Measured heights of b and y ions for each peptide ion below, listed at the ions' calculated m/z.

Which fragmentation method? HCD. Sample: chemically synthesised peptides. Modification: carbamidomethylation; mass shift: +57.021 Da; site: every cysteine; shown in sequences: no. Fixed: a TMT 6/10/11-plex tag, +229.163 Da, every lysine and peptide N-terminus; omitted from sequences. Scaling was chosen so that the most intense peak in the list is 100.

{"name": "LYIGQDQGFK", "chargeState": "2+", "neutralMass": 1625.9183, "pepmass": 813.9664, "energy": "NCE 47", "peaks": [[343.254,100,"b1"],[376.276,22,"y1"],[506.318,49,"b2"],[523.344,7,"y2"],[580.366,10,"y3"],[619.402,8,"b3"],[676.423,5,"b4"],[708.424,5,"y4"],[804.482,1,"b5"],[823.451,2,"y5"],[919.509,4,"b6"],[1008.531,2,"y7"]]}

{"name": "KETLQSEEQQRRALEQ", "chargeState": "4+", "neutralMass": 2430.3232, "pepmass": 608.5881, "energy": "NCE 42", "peaks": [[147.076,68,"y1"],[276.119,4,"y2"],[294.218,21,"b1^2+"],[358.739,58,"b2^2+"],[386.725,4,"y6^2+"],[409.263,82,"b3^2+"],[450.754,20,"y7^2+"],[465.805,79,"b4^2+"],[514.783,28,"y8^2+"],[529.834,100,"b5^2+"],[573.350,58,"b6^2+"],[579.305,33,"y9^2+"],[587.428,6,"b1"],[606.004,16,"b11^3+"],[616.341,20,"y5"],[637.871,56,"b7^2+"],[643.826,4,"y10^2+"],[658.037,5,"b12^3+"],[687.342,15,"y11^2+"],[702.393,34,"b8^2+"],[719.411,6,"b14^3+"],[751.371,11,"y12^2+"],[766.422,7,"b9^2+"],[772.442,11,"y6"],[807.913,6,"y13^2+"],[817.518,5,"b3"],[830.451,6,"b10^2+"],[858.437,11,"y14^2+"],[922.958,7,"y15^2+"]]}

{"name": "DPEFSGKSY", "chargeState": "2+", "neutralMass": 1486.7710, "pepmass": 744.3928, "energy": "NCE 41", "peaks": [[182.081,5,"y1"],[269.113,2,"y2"],[345.197,100,"b1"],[442.250,5,"b2"],[571.292,24,"b3"],[572.298,5,"y8^2+"],[610.340,3,"b7^2+"],[626.371,6,"y3"],[683.393,14,"y4"],[718.361,12,"b4"],[770.425,17,"y5"],[805.393,8,"b5"],[862.414,4,"b6"],[917.493,13,"y6"],[1046.536,5,"y7"],[1143.588,26,"y8"]]}

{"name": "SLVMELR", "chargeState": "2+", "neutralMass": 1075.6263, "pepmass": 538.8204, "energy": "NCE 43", "peaks": [[175.119,82,"y1"],[288.203,100,"y2"],[317.202,30,"b1"],[417.246,4,"y3"],[430.286,56,"b2"],[529.355,87,"b3"],[548.286,7,"y4"],[647.354,7,"y5"],[660.395,44,"b4"],[760.439,7,"y6"],[789.438,32,"b5"]]}

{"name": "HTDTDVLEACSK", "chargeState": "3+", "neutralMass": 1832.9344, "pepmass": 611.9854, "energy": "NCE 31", "peaks": [[312.173,12,"y3^2+"],[376.276,27,"y1"],[400.193,100,"b5^2+"],[449.727,76,"b6^2+"],[463.308,60,"y2"],[506.269,26,"b7^2+"],[570.790,29,"b8^2+"],[583.304,5,"b3"],[606.309,15,"b9^2+"],[623.338,68,"y3"],[694.376,53,"y4"],[799.378,47,"b5"],[823.418,36,"y5"],[898.447,59,"b6"],[936.502,5,"y6"],[1011.531,20,"b7"],[1140.573,15,"b8"],[1211.611,4,"b9"]]}

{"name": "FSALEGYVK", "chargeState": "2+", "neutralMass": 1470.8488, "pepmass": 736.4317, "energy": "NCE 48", "peaks": [[376.276,79,"y1"],[377.239,73,"b1"],[464.271,100,"b2"],[475.344,30,"y2"],[535.308,83,"b3"],[638.407,9,"y3"],[648.392,28,"b4"],[695.429,19,"y4"],[777.434,25,"b5"],[824.472,8,"y5"],[834.456,24,"b6"],[937.556,4,"y6"],[997.519,5,"b7"]]}

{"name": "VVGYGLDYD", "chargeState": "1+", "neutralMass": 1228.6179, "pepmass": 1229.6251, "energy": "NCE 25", "peaks": [[297.108,2,"y2"],[329.239,41,"b1"],[412.135,1,"y3"],[428.307,61,"b2"],[485.328,26,"b3"],[582.241,1,"y5"],[648.392,44,"b4"],[705.413,23,"b5"],[745.304,3,"y6"],[802.325,3,"y7"],[818.497,34,"b6"],[901.394,15,"y8"],[933.524,100,"b7"],[1096.588,30,"b8"]]}

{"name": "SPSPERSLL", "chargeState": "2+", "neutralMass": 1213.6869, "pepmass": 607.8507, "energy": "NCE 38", "peaks": [[132.102,5,"y1"],[245.186,8,"y2"],[317.202,100,"b1"],[442.245,48,"b6^2+"],[449.753,2,"y8^2+"],[485.761,24,"b7^2+"],[488.319,23,"y4"],[501.287,56,"b3"],[542.303,22,"b8^2+"],[598.340,1,"b4"],[617.362,1,"y5"],[714.414,11,"y6"],[727.382,21,"b5"],[801.446,5,"y7"],[898.499,63,"y8"]]}

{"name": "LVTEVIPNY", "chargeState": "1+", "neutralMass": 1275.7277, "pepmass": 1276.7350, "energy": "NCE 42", "peaks": [[296.124,3,"y2"],[343.254,100,"b1"],[393.177,2,"y3"],[442.323,62,"b2"],[543.370,59,"b3"],[672.413,92,"b4"],[771.481,10,"b5"]]}